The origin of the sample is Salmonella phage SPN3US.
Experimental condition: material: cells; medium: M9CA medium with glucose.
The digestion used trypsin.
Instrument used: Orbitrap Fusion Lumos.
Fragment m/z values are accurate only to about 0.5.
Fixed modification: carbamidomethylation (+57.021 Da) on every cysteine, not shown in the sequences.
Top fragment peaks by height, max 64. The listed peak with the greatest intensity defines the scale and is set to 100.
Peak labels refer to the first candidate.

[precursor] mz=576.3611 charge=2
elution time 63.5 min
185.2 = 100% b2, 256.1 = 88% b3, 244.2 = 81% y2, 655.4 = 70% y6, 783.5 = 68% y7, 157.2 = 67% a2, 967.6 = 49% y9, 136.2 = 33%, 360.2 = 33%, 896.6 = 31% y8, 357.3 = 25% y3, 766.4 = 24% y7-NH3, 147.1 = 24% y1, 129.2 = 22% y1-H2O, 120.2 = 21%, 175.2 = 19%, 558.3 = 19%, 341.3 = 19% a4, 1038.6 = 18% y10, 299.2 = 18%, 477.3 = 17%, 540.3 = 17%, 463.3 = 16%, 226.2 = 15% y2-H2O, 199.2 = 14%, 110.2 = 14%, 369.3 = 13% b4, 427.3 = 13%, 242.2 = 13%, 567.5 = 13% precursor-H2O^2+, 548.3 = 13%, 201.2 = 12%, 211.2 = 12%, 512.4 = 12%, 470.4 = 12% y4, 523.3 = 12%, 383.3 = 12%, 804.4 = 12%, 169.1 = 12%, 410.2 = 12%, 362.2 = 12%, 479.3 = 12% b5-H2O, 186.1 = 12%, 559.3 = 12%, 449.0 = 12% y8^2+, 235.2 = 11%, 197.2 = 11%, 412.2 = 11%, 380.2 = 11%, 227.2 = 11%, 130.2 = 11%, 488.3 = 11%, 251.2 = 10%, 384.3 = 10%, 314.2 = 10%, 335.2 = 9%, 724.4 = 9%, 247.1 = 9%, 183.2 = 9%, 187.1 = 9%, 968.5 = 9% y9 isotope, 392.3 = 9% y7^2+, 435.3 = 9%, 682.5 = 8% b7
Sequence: LAALQGQILPK, probability 50% or LAALQGQIIPK, probability 50%
These differ only by I and L, which have the same mass.